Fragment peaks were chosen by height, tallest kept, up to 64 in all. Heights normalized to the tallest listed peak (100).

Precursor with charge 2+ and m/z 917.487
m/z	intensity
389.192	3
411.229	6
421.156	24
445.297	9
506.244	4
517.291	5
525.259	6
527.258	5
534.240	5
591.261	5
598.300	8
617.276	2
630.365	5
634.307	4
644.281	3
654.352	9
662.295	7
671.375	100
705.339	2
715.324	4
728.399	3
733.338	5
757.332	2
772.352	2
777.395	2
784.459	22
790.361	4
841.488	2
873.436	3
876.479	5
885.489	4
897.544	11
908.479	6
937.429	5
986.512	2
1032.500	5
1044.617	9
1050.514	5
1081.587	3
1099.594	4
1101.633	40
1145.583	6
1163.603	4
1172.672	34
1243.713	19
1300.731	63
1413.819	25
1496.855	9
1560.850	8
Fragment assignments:
671.375	y6
784.459	y7
897.544	y8
1044.617	y9
1101.633	y10
1172.672	y11
1243.713	y12
1300.731	y13
1413.819	y14
1560.850	y15
421.156	b3
534.240	b4
591.261	b5
662.295	b6
733.338	b7
790.361	b8
937.429	b9
1050.514	b10
1163.603	b11
654.352	y6-NH3
1496.855	y15-CH4SO
598.300	b6-CH4SO
715.324	b7-H2O
772.352	b8-H2O
986.512	b10-CH4SO
1032.500	b10-H2O
1099.594	b11-CH4SO
1145.583	b11-H2O
506.244	a4
634.307	a6
705.339	a7
885.489	prec-CH4SO(2+)
908.479	prec-H2O(2+)
411.229	internal IPEA
Candidate: W(+15.99)AM(+15.99)LGAAGFIIPEALNK
Reliability: 75%

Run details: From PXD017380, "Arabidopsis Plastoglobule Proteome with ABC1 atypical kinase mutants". Species: Arabidopsis thaliana. Conditions of this sample: strain: Col-0; time: 2.5 weeks growth; medium: soil, 16 hour photoperiod. Peptides were produced with trypsin as the protease. Source instrument: Q Exactive.